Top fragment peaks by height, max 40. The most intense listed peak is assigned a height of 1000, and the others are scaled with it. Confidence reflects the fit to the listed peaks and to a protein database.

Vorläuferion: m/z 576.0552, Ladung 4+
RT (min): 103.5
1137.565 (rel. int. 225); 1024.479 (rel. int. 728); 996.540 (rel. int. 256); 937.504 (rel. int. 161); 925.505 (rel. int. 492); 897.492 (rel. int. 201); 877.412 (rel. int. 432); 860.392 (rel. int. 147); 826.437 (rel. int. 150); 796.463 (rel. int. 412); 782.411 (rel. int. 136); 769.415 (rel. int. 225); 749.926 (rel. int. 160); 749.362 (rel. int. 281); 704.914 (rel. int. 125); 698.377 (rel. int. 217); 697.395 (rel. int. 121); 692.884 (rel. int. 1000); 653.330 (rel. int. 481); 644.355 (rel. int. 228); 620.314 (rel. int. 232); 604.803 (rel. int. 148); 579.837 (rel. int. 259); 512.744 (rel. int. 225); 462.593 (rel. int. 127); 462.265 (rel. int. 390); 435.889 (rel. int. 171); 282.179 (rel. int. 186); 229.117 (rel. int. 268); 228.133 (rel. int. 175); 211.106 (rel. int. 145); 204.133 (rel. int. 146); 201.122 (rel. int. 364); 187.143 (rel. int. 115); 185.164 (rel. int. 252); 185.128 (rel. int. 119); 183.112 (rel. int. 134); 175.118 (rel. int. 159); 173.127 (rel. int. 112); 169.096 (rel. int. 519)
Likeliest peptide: VQLRALDEAPAIFQEMREGK (prob. 99%)
Matched intensity: 59%
Backbone bonds with an ion: 11 of 19
Precursor neutral mass: 2300.192 Da
Peaks accounted for: y2 = 204.133 | y5 = 620.314 | y6 = 749.362 | y7 = 877.412 | y8 = 1024.479 | y8(2+) = 512.744 | y9 = 1137.565 | y10(2+) = 604.803 | y11(2+) = 653.330 | y11(3+) = 435.889 | b2 = 228.133 | b7 = 796.463 | b8 = 925.505 | b9 = 996.540 | y7-NH3 = 860.392 | b2-NH3 = 211.106 | internal AP = 169.096 | internal AL = 185.128 | internal LD-CO = 201.122 | internal LD = 229.117 | internal PAI = 282.179

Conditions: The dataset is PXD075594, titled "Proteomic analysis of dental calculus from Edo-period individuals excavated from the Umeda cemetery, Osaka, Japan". Digestion protease: trypsin. Acquisition details: instrument Q Exactive Plus, fragmentation HCD.